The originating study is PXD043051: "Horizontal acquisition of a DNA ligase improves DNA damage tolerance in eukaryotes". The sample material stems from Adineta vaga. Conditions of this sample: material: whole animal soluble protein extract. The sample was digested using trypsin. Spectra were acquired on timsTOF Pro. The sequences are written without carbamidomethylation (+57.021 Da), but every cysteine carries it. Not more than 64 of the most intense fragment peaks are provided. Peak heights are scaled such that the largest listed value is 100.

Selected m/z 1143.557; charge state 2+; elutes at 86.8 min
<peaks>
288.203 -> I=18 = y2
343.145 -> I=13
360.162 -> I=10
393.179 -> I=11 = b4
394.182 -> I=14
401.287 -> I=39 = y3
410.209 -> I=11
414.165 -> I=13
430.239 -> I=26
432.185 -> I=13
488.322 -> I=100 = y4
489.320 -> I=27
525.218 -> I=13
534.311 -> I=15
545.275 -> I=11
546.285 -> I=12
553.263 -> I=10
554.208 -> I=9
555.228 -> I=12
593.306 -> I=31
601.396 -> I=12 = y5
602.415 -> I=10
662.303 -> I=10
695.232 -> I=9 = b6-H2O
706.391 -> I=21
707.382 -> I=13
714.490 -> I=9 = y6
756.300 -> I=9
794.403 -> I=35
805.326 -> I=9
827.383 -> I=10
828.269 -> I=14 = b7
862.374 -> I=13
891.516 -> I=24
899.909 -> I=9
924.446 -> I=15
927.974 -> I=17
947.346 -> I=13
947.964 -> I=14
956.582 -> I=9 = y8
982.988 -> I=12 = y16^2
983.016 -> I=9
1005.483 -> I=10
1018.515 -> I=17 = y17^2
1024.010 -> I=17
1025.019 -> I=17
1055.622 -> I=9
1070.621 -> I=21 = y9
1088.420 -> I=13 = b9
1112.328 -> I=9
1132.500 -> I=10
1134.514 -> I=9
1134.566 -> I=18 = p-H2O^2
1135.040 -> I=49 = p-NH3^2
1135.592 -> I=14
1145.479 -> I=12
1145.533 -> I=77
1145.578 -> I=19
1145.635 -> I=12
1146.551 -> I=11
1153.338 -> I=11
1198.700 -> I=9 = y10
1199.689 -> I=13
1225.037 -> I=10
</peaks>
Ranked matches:
1. SYAACCDFLQNNQLLSIIR (prob. 0.99)
Modifications: only the fixed ones | Molecular formula: C98H156N28O31S2 | Matched intensity: 33% | Bond coverage: 12 of 18 | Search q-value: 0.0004 | Termini: one end was not made by the enzyme